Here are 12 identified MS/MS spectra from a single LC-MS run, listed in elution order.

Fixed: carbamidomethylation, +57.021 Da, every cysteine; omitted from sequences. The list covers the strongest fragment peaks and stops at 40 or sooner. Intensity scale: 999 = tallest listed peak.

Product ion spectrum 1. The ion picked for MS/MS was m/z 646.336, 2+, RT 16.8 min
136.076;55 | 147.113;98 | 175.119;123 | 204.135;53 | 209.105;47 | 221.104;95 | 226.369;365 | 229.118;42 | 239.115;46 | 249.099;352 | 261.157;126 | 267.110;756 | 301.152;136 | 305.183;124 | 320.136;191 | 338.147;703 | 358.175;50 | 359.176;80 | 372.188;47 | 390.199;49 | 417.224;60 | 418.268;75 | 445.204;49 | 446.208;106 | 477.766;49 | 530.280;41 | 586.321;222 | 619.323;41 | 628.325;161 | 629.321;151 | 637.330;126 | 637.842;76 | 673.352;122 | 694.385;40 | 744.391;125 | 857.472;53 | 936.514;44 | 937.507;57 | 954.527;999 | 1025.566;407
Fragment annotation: 147.11 y1; 261.16 y2; 390.20 y3; 586.32 y5; 673.35 y6; 744.39 y7; 857.47 y8; 954.53 y9; 477.77 y9++; 1025.57 y10; 267.11 b2; 338.15 b3; 619.32 b6; 372.19 y3-H2O; 936.51 y9-H2O; 937.51 y9-NH3; 249.10 b2-H2O; 320.14 b3-H2O; 239.12 a2; 637.33 p-H2O++; 209.11 int HA; 229.12 int VE
Best match: EHAPLASPVENK
Confidence in the match: 0.99
Mods: none
Bonds covered: 9 of 11
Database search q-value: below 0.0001
Protein: Zinc finger and BTB domain-containing protein 21 (ZBTB21, Q9ULJ3)
Species: Homo sapiens
Measured neutral mass: 1290.657 Da

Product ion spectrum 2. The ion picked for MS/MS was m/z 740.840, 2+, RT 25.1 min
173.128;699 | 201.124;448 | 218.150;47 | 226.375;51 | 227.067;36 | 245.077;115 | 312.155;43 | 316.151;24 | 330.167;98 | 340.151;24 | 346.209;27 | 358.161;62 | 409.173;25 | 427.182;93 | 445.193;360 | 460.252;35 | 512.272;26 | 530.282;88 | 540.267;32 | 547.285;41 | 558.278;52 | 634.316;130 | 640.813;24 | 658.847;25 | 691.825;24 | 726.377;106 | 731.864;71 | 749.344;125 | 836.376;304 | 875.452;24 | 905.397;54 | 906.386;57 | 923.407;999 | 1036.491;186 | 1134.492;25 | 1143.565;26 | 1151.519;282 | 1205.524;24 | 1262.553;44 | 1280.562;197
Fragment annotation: 218.15 y2; 346.21 y3; 460.25 y4; 547.29 y5; 634.32 y6; 749.34 y7; 836.38 y8; 923.41 y9; 1036.49 y10; 1151.52 y11; 1280.56 y12; 201.12 b2; 330.17 b3; 445.19 b4; 558.28 b5; 905.40 y9-H2O; 906.39 y9-NH3; 1134.49 y11-NH3; 1262.55 y12-H2O; 312.16 b3-H2O; 427.18 b4-H2O; 540.27 b5-H2O; 173.13 a2; 530.28 a5; 227.07 int ED-H2O; 245.08 int ED; 316.15 int DIS; 340.15 int LED-H2O; 358.16 int LED
Best match: SLEDISSDSSNQAK
Confidence in the match: 0.99
Mods: none
Bonds covered: 11 of 13
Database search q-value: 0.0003
Protein: Synaptotagmin-like protein 2 (SYTL2, Q9HCH5)
Species: Homo sapiens
Measured neutral mass: 1479.665 Da

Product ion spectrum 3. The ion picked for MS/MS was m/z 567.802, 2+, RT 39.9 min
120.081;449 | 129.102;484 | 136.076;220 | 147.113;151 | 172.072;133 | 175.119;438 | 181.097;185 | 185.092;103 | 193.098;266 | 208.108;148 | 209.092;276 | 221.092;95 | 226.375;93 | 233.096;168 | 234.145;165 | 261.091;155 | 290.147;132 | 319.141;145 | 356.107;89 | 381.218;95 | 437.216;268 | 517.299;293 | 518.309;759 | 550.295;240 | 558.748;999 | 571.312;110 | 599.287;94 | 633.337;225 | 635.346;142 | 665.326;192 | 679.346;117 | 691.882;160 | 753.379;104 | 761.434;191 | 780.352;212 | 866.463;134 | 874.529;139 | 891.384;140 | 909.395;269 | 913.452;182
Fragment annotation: 175.12 y1; 518.31 y4; 633.34 y5; 761.43 y6; 381.22 y6++; 261.09 b2; 599.29 b5-H2O; 233.10 a2; 120.08 immonium F
Best match: EMLKDPFVR
Confidence in the match: 0.99
Mods: none
Bonds covered: 5 of 8
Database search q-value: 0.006
Protein: Serine/threonine-protein kinase MRCK gamma (CDC42BPG, Q6DT37)
Species: Homo sapiens
Measured neutral mass: 1133.589 Da
Further peaks fit a co-eluting peptide: QPEDDLFDR (2+), giving 290.15 y2; 437.22 y3; 665.33 y5; 780.35 y6; 909.40 y7

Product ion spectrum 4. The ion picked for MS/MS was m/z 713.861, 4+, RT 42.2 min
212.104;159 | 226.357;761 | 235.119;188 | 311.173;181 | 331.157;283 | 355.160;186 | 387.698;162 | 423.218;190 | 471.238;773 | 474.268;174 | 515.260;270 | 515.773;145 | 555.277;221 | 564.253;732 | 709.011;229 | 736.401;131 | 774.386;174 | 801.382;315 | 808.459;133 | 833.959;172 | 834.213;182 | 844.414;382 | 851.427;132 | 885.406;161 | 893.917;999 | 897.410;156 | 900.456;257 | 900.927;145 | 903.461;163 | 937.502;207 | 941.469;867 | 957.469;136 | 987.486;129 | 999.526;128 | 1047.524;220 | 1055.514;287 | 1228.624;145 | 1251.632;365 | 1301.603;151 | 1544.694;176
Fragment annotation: 844.41 y8; 941.47 y9; 471.24 y9++; 1055.51 y10; 1251.63 y12; 903.46 y17++; 564.25 b6; 331.16 b7++; 774.39 b8; 387.70 b8++; 423.22 b9++; 1047.52 b11; 515.26 b11-H2O++; 212.10 int NP; 311.17 int PVN; 355.16 int QEP; 555.28 int PLSQE
Best match: HGGSPQPLATTPLSQEPVNPPSEASPTR
Confidence in the match: 0.90
Mods: none
Bonds covered: 9 of 27
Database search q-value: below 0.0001
Protein: Serine/arginine repetitive matrix protein 2 (SRRM2, Q9UQ35)
Species: Homo sapiens
Measured neutral mass: 2851.415 Da

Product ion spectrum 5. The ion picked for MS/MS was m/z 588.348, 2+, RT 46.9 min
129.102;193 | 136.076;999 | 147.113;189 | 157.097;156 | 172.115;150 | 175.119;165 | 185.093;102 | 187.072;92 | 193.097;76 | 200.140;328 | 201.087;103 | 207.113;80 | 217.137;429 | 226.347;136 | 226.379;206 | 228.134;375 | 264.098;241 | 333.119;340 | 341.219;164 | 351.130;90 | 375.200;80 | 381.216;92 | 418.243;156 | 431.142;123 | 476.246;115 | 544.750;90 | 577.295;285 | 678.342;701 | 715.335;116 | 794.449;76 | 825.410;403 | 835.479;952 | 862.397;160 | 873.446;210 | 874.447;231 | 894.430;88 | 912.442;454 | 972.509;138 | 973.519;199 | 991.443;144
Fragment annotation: 175.12 y1; 835.48 y7; 418.24 y7++; 228.13 b2; 341.22 b3; 200.14 a2
Best match: NLIPILEAHR
Confidence in the match: 0.85
Mods: none
Bonds covered: 3 of 9
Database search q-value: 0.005
Protein: Dedicator of cytokinesis protein 6 (DOCK6, Q96HP0)
Species: Homo sapiens
Measured neutral mass: 1174.681 Da

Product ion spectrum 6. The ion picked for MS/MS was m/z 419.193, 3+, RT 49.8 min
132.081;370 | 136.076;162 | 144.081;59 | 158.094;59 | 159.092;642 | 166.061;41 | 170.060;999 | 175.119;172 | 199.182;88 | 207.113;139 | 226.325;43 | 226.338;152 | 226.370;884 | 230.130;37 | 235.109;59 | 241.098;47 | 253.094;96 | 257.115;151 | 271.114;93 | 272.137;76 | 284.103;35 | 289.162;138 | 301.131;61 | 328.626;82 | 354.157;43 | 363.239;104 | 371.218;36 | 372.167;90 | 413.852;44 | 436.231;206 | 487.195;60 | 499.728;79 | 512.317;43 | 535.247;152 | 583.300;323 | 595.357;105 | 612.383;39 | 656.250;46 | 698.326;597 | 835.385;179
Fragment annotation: 175.12 y1; 289.16 y2; 436.23 y3; 583.30 y4; 698.33 y5; 835.39 y6; 499.73 y7++; 535.25 y8++; 158.09 y1-NH3; 272.14 y2-NH3; 230.13 a2; 207.11 int AY-CO; 235.11 int AY; 253.09 int HD; 301.13 int YH; 372.17 int AYH; 487.20 int AYHD; 136.08 immonium Y; 159.09 immonium W
Best match: WAYHDFFNR
Confidence in the match: 0.99
Mods: none
Bonds covered: 8 of 8
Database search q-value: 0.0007
Protein: Unconventional myosin-Vb (MYO5B, Q9ULV0)
Species: Homo sapiens
Measured neutral mass: 1254.557 Da

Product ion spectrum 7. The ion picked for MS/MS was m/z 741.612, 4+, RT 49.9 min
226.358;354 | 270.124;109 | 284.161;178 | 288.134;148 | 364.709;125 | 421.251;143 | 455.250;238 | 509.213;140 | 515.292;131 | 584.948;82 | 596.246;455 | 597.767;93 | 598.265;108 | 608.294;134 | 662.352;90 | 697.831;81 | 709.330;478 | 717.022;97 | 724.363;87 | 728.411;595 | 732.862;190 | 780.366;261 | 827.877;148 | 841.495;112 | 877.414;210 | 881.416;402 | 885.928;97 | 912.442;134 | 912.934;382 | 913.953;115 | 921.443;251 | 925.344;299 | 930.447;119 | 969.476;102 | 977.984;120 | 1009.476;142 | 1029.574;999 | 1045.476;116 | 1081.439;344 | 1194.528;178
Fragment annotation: 509.21 y4; 596.25 y5; 709.33 y6; 780.37 y7; 881.42 y8; 1009.48 y9; 885.93 b16++; 921.44 b17++; 977.98 b18++; 930.45 b26+++; 827.88 b15-NH3++; 877.41 b16-NH3++; 912.44 b17-H2O++; 912.93 b17-NH3++; 969.48 b18-NH3++
Best match: QSSSEGIHLEHHLSEVALQTALSCSSR
Confidence in the match: 0.90
Mods: only the fixed ones
Bonds covered: 9 of 26
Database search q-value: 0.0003
Protein: Protein furry homolog-like (FRYL, O94915)
Species: Homo sapiens
Measured neutral mass: 2962.419 Da

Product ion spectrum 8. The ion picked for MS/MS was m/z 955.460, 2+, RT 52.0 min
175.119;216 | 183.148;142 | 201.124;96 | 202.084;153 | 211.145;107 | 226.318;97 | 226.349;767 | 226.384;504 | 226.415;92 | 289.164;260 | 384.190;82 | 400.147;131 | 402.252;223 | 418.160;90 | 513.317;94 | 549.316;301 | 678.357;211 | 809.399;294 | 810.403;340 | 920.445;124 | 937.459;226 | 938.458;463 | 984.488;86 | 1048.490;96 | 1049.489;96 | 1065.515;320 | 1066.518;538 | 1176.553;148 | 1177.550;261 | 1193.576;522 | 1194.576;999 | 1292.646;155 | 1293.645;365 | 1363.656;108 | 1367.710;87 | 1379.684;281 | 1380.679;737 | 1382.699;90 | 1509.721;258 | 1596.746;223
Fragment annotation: 175.12 y1; 289.16 y2; 402.25 y3; 549.32 y4; 678.36 y5; 809.40 y6; 937.46 y7; 1065.52 y8; 1193.58 y9; 1292.65 y10; 1379.68 y11; 201.12 b2; 920.45 y7-NH3; 1048.49 y8-NH3; 1176.55 y9-NH3; 384.19 b4-H2O; 418.16 int SNSE; 1049.49 y8-NH3 isotope
Best match: LSNSESVQQQMEFLNR
Confidence in the match: 0.99
Mods: none
Bonds covered: 12 of 15
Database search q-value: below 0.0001
Protein: Hamartin (TSC1, Q92574)
Species: Homo sapiens
Measured neutral mass: 1908.905 Da

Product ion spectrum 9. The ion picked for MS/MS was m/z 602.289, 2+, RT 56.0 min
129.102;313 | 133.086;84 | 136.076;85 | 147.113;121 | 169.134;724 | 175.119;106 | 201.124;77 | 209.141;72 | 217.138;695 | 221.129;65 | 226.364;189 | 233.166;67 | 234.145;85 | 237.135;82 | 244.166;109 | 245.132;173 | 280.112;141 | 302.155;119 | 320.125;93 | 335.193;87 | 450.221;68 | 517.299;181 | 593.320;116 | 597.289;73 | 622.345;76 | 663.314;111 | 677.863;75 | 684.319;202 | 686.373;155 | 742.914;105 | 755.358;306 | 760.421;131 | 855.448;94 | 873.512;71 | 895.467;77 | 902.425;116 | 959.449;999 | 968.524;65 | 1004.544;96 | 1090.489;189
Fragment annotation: 147.11 y1; 335.19 y3; 450.22 y4; 597.29 y5; 684.32 y6; 755.36 y7; 902.43 y8; 959.45 y9; 1090.49 y10; 245.13 b2; 302.16 b3; 129.10 y1-H2O; 217.14 a2
Best match: LMGFASFDSTK
Confidence in the match: 0.99
Mods: none
Bonds covered: 9 of 10
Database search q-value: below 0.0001
Protein: U4/U6.U5 small nuclear ribonucleoprotein 27 kDa protein (SNRNP27, Q8WVK2)
Species: Homo sapiens
Measured neutral mass: 1202.563 Da

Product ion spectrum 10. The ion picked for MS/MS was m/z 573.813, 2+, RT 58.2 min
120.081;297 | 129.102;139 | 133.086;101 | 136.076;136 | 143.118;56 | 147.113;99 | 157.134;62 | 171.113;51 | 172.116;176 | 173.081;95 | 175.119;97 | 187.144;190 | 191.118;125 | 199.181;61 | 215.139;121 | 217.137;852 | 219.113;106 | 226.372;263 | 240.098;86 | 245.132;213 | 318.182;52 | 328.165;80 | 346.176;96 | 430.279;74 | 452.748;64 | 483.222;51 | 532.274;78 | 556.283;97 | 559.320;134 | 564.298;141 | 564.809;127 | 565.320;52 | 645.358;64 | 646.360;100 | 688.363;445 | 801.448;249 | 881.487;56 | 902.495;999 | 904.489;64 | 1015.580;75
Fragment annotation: 175.12 y1; 430.28 y4; 559.32 y5; 688.36 y6; 801.45 y7; 902.50 y8; 1015.58 y9; 245.13 b2; 346.18 b3; 328.17 b3-H2O; 217.14 a2; 318.18 a3; 564.81 p-H2O++; 187.14 int IT-CO; 215.14 int IT
Best match: MITIEEALAR
Confidence in the match: 0.99
Mods: none
Bonds covered: 7 of 9
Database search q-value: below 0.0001
Protein: SAM and SH3 domain-containing protein 1 (SASH1, O94885)
Species: Homo sapiens
Measured neutral mass: 1145.611 Da

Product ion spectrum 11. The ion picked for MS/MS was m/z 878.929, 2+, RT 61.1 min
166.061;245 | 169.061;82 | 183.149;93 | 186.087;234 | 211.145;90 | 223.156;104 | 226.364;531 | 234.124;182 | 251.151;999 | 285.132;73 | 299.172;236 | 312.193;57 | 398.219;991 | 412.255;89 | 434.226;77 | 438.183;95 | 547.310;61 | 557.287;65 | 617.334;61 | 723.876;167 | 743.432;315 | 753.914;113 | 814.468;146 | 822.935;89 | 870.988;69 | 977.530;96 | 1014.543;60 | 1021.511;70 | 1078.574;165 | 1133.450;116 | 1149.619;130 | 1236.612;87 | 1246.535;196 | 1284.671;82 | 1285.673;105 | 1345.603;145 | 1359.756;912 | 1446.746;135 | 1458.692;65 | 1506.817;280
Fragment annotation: 557.29 y4; 1133.45 y8; 1246.54 y9; 1345.60 y10; 1458.69 y11; 186.09 b2; 299.17 b3; 412.26 b4; 169.06 b2-NH3
Best match: GQLLVLDCWDHCIK
Confidence in the match: 0.90
Mods: only the fixed ones
Bonds covered: 6 of 13
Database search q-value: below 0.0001
Protein: E3 ubiquitin-protein ligase TRIM32 (TRIM32, Q13049)
Species: Homo sapiens
Measured neutral mass: 1755.843 Da
Further peaks fit a co-eluting peptide: IHFPLATYAPVISAEK (2+), giving 251.15 b2; 398.22 b3; 434.23 y4; 547.31 y5; 743.43 y7; 814.47 y8; 977.53 y9; 1014.54 b9; 1078.57 y10; 1149.62 y11; 1359.76 y13; 1506.82 y14

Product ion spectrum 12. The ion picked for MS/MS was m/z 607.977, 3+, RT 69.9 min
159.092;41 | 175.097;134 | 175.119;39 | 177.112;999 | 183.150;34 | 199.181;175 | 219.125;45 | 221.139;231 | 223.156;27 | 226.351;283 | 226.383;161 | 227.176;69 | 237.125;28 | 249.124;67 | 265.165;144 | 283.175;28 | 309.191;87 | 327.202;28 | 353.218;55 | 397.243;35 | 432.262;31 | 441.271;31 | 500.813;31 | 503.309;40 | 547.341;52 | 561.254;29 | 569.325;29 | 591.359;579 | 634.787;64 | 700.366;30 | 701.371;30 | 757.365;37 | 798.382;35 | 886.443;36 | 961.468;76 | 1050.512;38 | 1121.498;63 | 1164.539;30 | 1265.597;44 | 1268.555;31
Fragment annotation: 175.12 y1; 961.47 y8; 1121.50 y9; 561.25 y9++; 1268.56 y10; 634.79 y10++; 798.38 y13++; 227.18 b2; 886.44 y7-H2O; 199.18 a2
Best match: LILDVFCGSQMHFVR
Confidence in the match: 0.90
Mods: only the fixed ones
Bonds covered: 5 of 14
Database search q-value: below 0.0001
Protein: Glucose-6-phosphate 1-dehydrogenase (G6PD, P11413)
Species: Homo sapiens
Measured neutral mass: 1820.909 Da

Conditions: The sample is from Homo sapiens. The study tests whether a molecular glue-based PROTAC (CV2a), linking a 14-3-3/ERα stabilizer to a VHL ligand, stabilizes the 14-3-3/ERα complex in cells. MCF7 cells were treated with vehicle (DMSO) or 10 µM CV2a for 6 or 24 h, and endogenous 14-3-3 was immunoprecipitated and its interactors were profiled by label-free LC-MS/MS. Experimental condition: strain: MCF7; material: cells; extract: pan-14-3-3 immunoprecipitation. The digesting enzyme was trypsin. Fragmentation by HCD; spectra measured on Orbitrap Exploris 480.